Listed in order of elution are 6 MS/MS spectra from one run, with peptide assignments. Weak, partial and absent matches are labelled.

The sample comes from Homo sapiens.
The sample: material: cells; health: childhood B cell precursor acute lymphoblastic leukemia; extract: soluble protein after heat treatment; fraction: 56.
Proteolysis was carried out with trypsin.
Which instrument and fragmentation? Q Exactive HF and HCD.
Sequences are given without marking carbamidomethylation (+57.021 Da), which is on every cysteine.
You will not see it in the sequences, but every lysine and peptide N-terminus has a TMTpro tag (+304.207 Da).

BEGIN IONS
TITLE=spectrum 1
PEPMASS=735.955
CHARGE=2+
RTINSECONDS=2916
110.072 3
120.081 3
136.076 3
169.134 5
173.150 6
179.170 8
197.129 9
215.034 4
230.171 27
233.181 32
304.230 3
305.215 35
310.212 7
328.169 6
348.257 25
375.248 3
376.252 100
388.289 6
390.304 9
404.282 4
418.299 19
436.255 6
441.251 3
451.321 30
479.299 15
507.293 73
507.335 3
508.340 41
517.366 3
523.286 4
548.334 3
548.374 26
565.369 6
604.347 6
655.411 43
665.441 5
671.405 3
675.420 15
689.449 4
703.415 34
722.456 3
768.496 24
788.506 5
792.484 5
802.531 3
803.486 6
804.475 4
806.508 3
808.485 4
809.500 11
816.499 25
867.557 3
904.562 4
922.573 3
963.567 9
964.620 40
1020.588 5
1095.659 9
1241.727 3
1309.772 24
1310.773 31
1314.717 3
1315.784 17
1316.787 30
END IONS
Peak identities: 120.081: immonium F, 169.134: internal PV-CO, 197.129: internal PV, 305.215: intact tag, 310.212: internal PVI, 328.169: internal MPV, 348.257: a_1, 376.252: b_1, 441.251: internal MPVI, 451.321: y_1, 479.299: a_2, 507.293: b_2, 508.340: y_2, 548.334: y_7++, 604.347: b_3, 655.411: y_3, 675.420: a_4, 703.415: b_4, 768.496: y_4, 788.506: a_5, 816.499: b_5, 867.557: y_5, 963.567: b_6, 964.620: y_6, 1020.588: b_7, 1095.659: y_7
Assignment: AMPVIFGK 99%
Bond coverage: 7 of 7
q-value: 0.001

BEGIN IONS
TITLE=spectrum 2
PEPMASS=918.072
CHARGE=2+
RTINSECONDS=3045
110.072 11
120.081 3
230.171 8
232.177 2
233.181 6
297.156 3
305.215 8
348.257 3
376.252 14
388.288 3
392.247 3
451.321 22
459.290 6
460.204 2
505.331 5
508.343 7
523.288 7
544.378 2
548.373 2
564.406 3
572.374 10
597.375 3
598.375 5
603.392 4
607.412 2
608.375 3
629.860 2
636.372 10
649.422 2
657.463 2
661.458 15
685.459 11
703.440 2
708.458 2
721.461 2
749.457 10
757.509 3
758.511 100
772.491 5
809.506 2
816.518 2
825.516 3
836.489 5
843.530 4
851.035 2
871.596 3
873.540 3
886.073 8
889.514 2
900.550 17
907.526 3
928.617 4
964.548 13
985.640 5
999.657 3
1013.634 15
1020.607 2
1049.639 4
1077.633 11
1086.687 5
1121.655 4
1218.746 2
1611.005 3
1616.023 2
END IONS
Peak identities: 305.215: intact tag, 348.257: a_1, 376.252: b_1, 451.321: y_1, 459.290: b_2-CH4SO, 523.288: b_2, 564.406: y_2, 572.374: b_3-CH4SO, 608.375: a_3, 636.372: b_3, 661.458: y_3, 685.459: b_4-CH4SO, 721.461: a_4, 749.457: b_4, 758.511: y_4, 772.491: b_5-CH4SO, 836.489: b_5, 843.530: b_6-CH4SO, 871.596: y_5, 886.073: precursor-CH4SO++, 889.514: b_6-H2O, 900.550: b_7-CH4SO, 907.526: b_6, 928.617: y_6, 964.548: b_7, 999.657: y_7, 1013.634: b_8-CH4SO, 1049.639: a_8, 1077.633: b_8, 1086.687: y_8
Assignment: AM[Oxidation]LISAGLPPLK 99%
Bond coverage: 11 of 11
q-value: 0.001
Protein: ATP-dependent RNA helicase DHX15 (DHX15, O43143)

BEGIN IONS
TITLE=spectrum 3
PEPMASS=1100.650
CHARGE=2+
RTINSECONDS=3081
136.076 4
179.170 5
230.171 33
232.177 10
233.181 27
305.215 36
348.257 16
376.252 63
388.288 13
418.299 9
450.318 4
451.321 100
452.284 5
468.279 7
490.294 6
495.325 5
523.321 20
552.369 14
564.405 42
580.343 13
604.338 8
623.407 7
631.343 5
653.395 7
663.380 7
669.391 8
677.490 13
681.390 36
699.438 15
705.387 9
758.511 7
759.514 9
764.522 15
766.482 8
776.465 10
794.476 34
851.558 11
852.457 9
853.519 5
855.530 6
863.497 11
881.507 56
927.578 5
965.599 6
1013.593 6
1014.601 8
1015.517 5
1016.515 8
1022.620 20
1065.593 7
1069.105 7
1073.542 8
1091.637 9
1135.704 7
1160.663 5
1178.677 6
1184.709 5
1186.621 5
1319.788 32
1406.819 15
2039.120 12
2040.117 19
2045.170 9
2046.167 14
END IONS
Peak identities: 305.215: intact tag, 348.257: a_1, 376.252: b_1, 451.321: y_1, 495.325: a_2, 523.321: b_2, 564.405: y_2, 580.343: b_3, 653.395: a_4, 663.380: b_4-H2O, 677.490: y_3, 681.390: b_4, 764.522: y_4, 766.482: a_5, 776.465: b_5-H2O, 794.476: b_5, 851.558: y_5, 863.497: b_6-H2O, 881.507: b_6, 965.599: y_6, 1022.620: y_7, 1065.593: b_8, 1091.637: precursor-H2O++, 1135.704: y_8, 1160.663: b_9-H2O, 1178.677: b_9, 1319.788: y_10, 1406.819: y_11
Assignment: AFGTLSPSLGNSSILK 99%
Bond coverage: 14 of 15
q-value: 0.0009
Protein: Nuclear pore complex protein Nup153 (NUP153, P49790)

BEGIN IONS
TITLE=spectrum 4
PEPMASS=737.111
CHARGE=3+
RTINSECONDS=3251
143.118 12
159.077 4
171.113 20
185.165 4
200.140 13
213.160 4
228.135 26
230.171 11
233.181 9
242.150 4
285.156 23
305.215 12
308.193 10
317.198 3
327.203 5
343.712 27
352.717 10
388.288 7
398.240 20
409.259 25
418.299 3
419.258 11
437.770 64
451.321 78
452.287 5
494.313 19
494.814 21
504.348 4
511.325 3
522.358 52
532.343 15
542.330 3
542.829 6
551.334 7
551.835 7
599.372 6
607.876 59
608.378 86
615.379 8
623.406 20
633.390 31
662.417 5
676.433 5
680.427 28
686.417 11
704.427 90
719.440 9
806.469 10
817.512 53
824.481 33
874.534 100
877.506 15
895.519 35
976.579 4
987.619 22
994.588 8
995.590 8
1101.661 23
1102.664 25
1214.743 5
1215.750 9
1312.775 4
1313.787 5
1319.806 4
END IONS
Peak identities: 143.118: internal LG-CO, 159.077: internal AS, 171.113: internal LG, 185.165: internal LV-CO, 200.140: internal LN-CO, 213.160: internal LV, 228.135: internal LN, 242.150: internal ALG, 285.156: internal GLN, 305.215: intact tag, 327.203: internal NLV, 398.240: internal LGLN, 419.258: b_1, 451.321: y_1, 504.348: a_2, 522.358: y_2, 532.343: b_2, 615.379: b_3-H2O, 623.406: y_3, 633.390: b_3, 662.417: y_4-H2O, 676.433: a_4, 680.427: y_4, 686.417: b_4-H2O, 704.427: b_4, 719.440: y_5-H2O, 806.469: y_6-H2O, 817.512: b_5, 824.481: y_6, 874.534: b_6, 877.506: y_7-H2O, 895.519: y_7, 976.579: y_8-H2O, 987.619: b_7, 994.588: y_8, 995.590: y_8 isotope, 1101.661: b_8, 1102.664: b_8 isotope, 1214.743: b_9, 1215.750: b_9 isotope
Assignment: NLTALGLNLVASGGTAK picked at isotope +1 90%
Bond coverage: 15 of 16
Protein: Bifunctional purine biosynthesis protein ATIC (ATIC, P31939)

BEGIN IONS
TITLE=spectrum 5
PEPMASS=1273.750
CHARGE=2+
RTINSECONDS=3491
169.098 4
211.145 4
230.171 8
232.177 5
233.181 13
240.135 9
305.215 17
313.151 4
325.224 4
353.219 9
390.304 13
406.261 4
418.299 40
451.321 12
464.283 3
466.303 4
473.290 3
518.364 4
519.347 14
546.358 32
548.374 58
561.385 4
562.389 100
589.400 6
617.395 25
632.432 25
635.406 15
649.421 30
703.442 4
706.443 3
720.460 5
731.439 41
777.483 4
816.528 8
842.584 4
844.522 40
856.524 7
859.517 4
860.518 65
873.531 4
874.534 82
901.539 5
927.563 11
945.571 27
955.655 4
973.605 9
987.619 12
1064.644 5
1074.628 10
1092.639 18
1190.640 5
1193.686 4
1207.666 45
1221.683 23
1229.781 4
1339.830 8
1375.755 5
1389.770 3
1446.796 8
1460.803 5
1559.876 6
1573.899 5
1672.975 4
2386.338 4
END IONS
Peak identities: none
Assignment: unknown

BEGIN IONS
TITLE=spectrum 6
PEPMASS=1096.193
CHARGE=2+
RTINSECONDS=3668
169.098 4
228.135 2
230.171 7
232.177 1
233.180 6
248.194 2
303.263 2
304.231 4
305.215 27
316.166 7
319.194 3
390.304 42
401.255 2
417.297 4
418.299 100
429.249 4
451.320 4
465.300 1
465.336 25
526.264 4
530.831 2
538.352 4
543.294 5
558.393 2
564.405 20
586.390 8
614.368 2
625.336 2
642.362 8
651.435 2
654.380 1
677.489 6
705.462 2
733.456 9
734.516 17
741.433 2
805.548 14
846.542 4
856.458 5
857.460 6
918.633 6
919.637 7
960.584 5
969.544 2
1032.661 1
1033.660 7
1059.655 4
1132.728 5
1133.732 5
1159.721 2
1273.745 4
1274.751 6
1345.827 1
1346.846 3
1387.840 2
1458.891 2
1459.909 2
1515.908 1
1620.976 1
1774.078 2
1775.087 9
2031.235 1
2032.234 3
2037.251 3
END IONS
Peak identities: none
Assignment: no reliable match